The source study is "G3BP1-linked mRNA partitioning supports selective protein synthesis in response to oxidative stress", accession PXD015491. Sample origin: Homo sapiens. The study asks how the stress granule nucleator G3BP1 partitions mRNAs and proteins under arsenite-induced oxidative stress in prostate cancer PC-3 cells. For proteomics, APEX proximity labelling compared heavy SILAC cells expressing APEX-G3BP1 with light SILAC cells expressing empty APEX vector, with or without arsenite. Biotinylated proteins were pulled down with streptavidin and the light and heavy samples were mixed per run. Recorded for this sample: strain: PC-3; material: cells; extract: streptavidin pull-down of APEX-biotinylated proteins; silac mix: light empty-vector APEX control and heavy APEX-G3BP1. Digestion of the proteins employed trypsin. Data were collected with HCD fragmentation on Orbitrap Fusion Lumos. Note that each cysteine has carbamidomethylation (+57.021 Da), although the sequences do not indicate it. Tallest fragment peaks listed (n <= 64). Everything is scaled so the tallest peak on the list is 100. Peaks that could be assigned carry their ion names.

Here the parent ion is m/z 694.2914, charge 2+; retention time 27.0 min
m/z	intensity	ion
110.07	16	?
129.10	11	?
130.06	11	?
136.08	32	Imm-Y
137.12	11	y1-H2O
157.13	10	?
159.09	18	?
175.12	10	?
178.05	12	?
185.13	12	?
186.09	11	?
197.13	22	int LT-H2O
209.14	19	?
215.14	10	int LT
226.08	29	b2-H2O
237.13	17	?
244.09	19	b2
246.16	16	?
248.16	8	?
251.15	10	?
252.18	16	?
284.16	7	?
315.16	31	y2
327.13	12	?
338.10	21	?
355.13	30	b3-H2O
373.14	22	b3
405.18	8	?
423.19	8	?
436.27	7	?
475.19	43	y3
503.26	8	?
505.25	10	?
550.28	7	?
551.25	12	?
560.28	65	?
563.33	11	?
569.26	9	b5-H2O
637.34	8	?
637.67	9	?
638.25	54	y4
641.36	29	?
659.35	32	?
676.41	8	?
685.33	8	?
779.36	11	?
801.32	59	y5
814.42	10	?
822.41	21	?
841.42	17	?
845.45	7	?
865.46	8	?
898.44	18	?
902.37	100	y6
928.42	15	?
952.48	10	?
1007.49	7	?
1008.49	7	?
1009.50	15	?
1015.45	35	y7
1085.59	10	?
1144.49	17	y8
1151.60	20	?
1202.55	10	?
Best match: ENELTYYCCK[Label:13C(6)15N(2)]
Posterior probability: 99%
Modifications: a heavy SILAC label on K10
Monoisotopic mass: 1386.5675 Da
Precursor mass error: +0.5 ppm
Matched intensity: 45%
Cleavages seen: 7 of 9
Source protein: CD59 glycoprotein (CD59, P13987)
Taxon: Homo sapiens
Neutral mass: 1386.568 Da
Stretches of unproven order: E1-N2, C9-K10